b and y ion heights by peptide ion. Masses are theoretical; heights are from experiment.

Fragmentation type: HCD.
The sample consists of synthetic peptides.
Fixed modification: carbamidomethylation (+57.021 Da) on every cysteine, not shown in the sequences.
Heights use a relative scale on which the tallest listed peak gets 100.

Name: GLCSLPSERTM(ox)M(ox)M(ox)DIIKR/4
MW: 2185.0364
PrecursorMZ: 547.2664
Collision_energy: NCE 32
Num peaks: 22
171.113 20 b2
175.119 12 y1
265.195 2 y4^2+
303.214 3 y2
331.143 11 b3
416.298 6 y3
418.175 2 b4
500.748 2 b9^2+
520.251 3 y12^3+
529.382 8 y4
543.261 3 y8^2+
552.602 100 y13^3+
590.297 9 y14^3+
619.307 1 y15^3+
644.409 4 y5
671.836 2 y10^2+
672.651 5 y16^3+
736.357 4 y11^2+
779.873 16 y12^2+
828.399 75 y13^2+
884.941 5 y14^2+
928.457 2 y15^2+

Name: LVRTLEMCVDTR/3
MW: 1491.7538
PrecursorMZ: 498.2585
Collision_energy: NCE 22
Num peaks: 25
175.119 6 y1
213.160 7 b2
245.635 9 y4^2+
276.167 49 y2
292.200 3 b5^2+
325.650 34 y5^2+
356.721 30 b6^2+
369.261 3 b3
391.194 66 y3
422.241 19 b7^2+
455.691 2 y7^2+
470.309 2 b4
490.262 100 y4
502.257 27 b8^2+
551.791 4 b9^2+
583.393 17 b5
609.305 24 b10^2+
640.808 35 y10^2+
650.293 97 y5
690.342 15 y11^2+
712.435 95 b6
781.333 30 y6
843.476 41 b7
910.376 5 y7
1003.506 14 b8

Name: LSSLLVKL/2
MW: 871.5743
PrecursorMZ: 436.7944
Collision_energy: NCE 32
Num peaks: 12
132.102 12 y1
201.123 58 b2
260.197 100 y2
288.155 32 b3
359.265 36 y3
401.239 46 b4
472.349 26 y4
514.324 3 b5
585.433 14 y5
672.465 37 y6
741.487 8 b7
759.497 58 y7

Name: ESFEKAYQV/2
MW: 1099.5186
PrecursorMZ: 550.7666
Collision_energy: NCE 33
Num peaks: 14
118.086 100 y1
217.082 38 b2
246.145 31 y2
364.150 13 b3
409.208 8 y3
493.193 10 b4
608.340 59 y5
621.288 18 b5
692.325 41 b6
737.383 46 y6
855.388 41 b7
884.451 33 y7
971.483 10 y8
983.447 10 b8

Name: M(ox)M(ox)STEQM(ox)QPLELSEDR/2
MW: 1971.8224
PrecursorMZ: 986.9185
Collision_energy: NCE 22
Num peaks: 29
175.119 10 y1
290.146 14 y2
295.078 22 b2
382.110 8 b3
419.188 15 y3
483.158 7 b4
506.221 60 y4
612.200 12 b5
619.305 50 y5
740.259 12 b6
748.347 28 y6
839.883 2 y14^2+
861.431 5 y7
887.294 13 b7
913.401 2 y15^2+
958.484 100 y8
1015.353 43 b8
1086.543 25 y9
1225.490 15 b10
1233.578 15 y10
1354.532 20 b11
1361.637 18 y11
1467.616 20 b12
1490.679 14 y12
1554.648 4 b13
1591.727 9 y13
1678.759 10 y14
1683.691 4 b14
1798.718 2 b15

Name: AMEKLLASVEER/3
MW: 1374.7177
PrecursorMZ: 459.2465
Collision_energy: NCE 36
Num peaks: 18
175.119 52 y1
203.085 14 b2
266.640 2 y4^2+
304.162 75 y2
332.127 8 b3
433.204 100 y3
460.222 9 b4
522.806 2 y9^2+
532.273 43 y4
573.307 29 b5
619.305 87 y5
686.391 10 b6
690.342 59 y6
757.428 3 b7
803.426 38 y7
844.460 2 b8
916.510 28 y8
1044.605 2 y9

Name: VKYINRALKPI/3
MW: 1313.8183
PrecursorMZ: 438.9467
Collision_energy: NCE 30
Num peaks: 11
132.102 4 y1
228.171 9 b2
229.155 100 y2
357.250 4 y3
406.261 17 y7^2+
462.803 10 y8^2+
543.843 4 b9^2+
544.335 59 y9^2+
608.382 22 y10^2+
811.515 4 y7
924.599 3 y8

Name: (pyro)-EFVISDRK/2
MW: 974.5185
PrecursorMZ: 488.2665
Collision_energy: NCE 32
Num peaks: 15
147.113 2 y1
253.140 1 y4^2+
259.108 4 b2
303.214 17 y2
309.682 17 y5^2+
358.176 19 b3
359.216 10 y6^2+
418.241 10 y3
432.751 1 y7^2+
471.260 3 b4
505.273 100 y4
558.292 1 b5
618.357 60 y5
717.425 9 y6
829.420 1 b7

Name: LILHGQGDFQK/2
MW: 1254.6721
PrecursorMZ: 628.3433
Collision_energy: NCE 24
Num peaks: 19
147.113 14 y1
227.175 29 b2
340.259 3 b3
422.240 18 y3
458.717 57 y8^2+
477.318 17 b4
515.259 100 y9^2+
534.340 3 b5
555.291 5 b10^2+
571.801 10 y10^2+
594.288 6 y5
662.398 5 b6
722.347 4 y6
779.368 49 y7
834.447 18 b8
916.427 37 y8
981.515 11 b9
1029.511 20 y9
1109.574 19 b10

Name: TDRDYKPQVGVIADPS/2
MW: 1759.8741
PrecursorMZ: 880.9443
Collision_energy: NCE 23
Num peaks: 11
203.103 7 y2
488.210 4 b4
630.323 4 b11^2+
686.865 7 b12^2+
722.383 7 b13^2+
772.907 4 y14^2+
779.368 9 b6
779.897 100 b14^2+
982.520 6 y10
1103.548 2 b9
1558.786 4 b14